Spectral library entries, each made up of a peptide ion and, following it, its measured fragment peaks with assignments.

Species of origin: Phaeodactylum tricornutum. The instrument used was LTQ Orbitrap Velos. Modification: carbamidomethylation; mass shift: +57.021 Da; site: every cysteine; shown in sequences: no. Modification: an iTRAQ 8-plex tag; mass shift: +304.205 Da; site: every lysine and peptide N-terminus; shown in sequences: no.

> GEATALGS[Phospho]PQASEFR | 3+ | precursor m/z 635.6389
167.082 = 10
196.108 = 18
201.184 = 11
219.194 = 12
224.103 = 11
226.119 = 6 y3^2+
295.140 = 7
322.188 = 25 y2
323.177 = 29
332.183 = 8
358.696 = 15
417.710 = 19 y7^2+
452.220 = 22 y8-H3PO4^2+
480.731 = 36 y9-H3PO4^2+
491.273 = 23 b2
521.794 = 15
538.262 = 23 y4
544.301 = 7 b3-H2O
562.310 = 29 b3
577.364 = 6
585.868 = 8
586.366 = 100
595.368 = 11
609.300 = 52 y5
619.327 = 7
645.348 = 34 b4-H2O
663.359 = 33 b4
706.398 = 10 a5
716.386 = 14 b5-H2O
720.332 = 12 y6-NH3
734.396 = 83 b5
737.358 = 32 y6
834.413 = 25 y7
847.479 = 27 b6
867.521 = 20
960.454 = 94 y9-H3PO4
973.520 = 14 b8-H3PO4
1073.536 = 27 y10-H3PO4
1144.578 = 10 y11-H3PO4
1817.603 = 6
Chance of being right: 99%

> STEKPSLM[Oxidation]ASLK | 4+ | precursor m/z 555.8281
139.087 = 4
157.097 = 5 int(PS-CO)
167.081 = 4 int(PS-H2O)
173.128 = 6
185.092 = 5 int(PS)
201.183 = 11
203.183 = 7
205.190 = 6
219.080 = 4 int(M[Oxidation]A)
219.194 = 15
221.194 = 7
223.201 = 8
280.166 = 4
305.204 = 6
445.211 = 8 int(PSLM[Oxidation])
451.313 = 54 y1
492.256 = 4
513.818 = 8
518.811 = 7 b4-H2O^2+
527.318 = 11
527.816 = 100 b4^2+
535.700 = 7
539.827 = 6 precursor-CH4SO^4+
540.078 = 5 precursor-CH4SO^4+ isotope
564.397 = 24 y2
610.854 = 18 b6-H2O^2+
619.859 = 21 b6^2+
622.331 = 6 b3
639.359 = 5
651.430 = 19 y3
662.404 = 13
667.396 = 8 b7-H2O^2+
675.902 = 4
676.401 = 22 b7^2+
680.480 = 4
722.468 = 18 y4
749.919 = 15 b8^2+
785.438 = 5 b9^2+
819.949 = 7 b10-H2O^2+
869.499 = 4 y5
Chance of being right: 99%

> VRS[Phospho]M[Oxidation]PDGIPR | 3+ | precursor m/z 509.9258
110.071 = 8
160.087 = 10
161.110 = 10
162.094 = 7
162.113 = 12
163.098 = 14
175.118 = 19 y1
208.139 = 8
255.144 = 27 y2-NH3
272.171 = 15 y2
280.692 = 19 b2^2+
288.665 = 35
302.662 = 33
305.206 = 10 cleaved tag
315.203 = 27 b3-H3PO4^2+
327.682 = 7 y6^2+
334.210 = 8
350.194 = 12
351.190 = 10
356.720 = 12
364.191 = 13 b3^2+
388.721 = 11 b4-H3PO4^2+
404.276 = 14 b1
429.916 = 7
442.275 = 46 y4
446.272 = 11
450.258 = 18
455.596 = 8
455.932 = 100
461.936 = 68
462.758 = 13
477.264 = 41 precursor-H3PO4^3+
483.269 = 51
488.591 = 32 precursor-CH4SO^3+
507.268 = 11
523.269 = 7 b7-H3PO4^2+
632.333 = 9
654.354 = 37 y6
729.387 = 34
826.444 = 13
Chance of being right: 99%

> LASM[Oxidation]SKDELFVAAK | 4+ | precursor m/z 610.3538
143.081 = 9 int(AA)
171.112 = 11 int(VA)
201.183 = 19
203.183 = 14
219.149 = 14
219.194 = 31
221.085 = 11
221.194 = 18
245.076 = 11 int(DE)
305.203 = 9
353.196 = 12
355.069 = 49
418.293 = 22 b1
447.254 = 8
451.314 = 67 y1
453.256 = 16
489.328 = 20 b2
496.273 = 9
522.351 = 79 y2
558.351 = 10 b3-H2O
576.362 = 11 b3
593.389 = 100 y3
621.868 = 24 b6^2+
647.380 = 12
679.380 = 30 b7^2+
692.456 = 31 y4
711.902 = 18
743.402 = 9
743.902 = 85 b8^2+
764.404 = 9 int(SKDE)
768.444 = 19
786.447 = 14
799.943 = 12
800.444 = 94 b9^2+
839.527 = 11 y5
841.979 = 11
859.981 = 14
873.978 = 68 b10^2+
923.513 = 10 b11^2+
1962.225 = 9
Chance of being right: 99%